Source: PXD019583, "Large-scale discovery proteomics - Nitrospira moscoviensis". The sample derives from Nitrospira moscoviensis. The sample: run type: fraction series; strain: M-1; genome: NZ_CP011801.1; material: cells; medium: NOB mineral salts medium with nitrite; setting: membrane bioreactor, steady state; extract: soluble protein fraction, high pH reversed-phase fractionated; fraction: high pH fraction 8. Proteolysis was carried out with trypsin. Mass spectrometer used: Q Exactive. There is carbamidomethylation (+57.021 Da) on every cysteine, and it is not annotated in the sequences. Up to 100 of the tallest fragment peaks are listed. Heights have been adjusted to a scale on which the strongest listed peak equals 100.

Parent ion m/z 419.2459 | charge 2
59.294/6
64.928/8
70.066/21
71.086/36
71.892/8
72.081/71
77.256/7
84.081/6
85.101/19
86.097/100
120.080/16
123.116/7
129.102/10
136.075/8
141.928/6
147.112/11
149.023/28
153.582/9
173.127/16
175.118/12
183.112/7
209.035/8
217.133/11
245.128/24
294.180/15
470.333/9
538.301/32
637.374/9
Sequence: LSVPFFK [good, 95%]
Mods: none; Formula: C43H64N8O9; Precursor error: -2.8 ppm; Intensity explained: 67%; Source protein: Phospho-N-acetylmuramoyl-pentapeptide-transferase (mraY, A0A0K2G7Z7)
Fragment matches:
70.066 imm. P
72.081 imm. V
84.081 imm. K-NH3
86.097 imm. L/I
120.080 imm. F
129.102 y1-H2O+
147.112 y1+
173.127 a2+
183.112 b2-H2O+
217.133 internal PF-CO
245.128 internal PF
294.180 y2+
538.301 y4+
637.374 y5+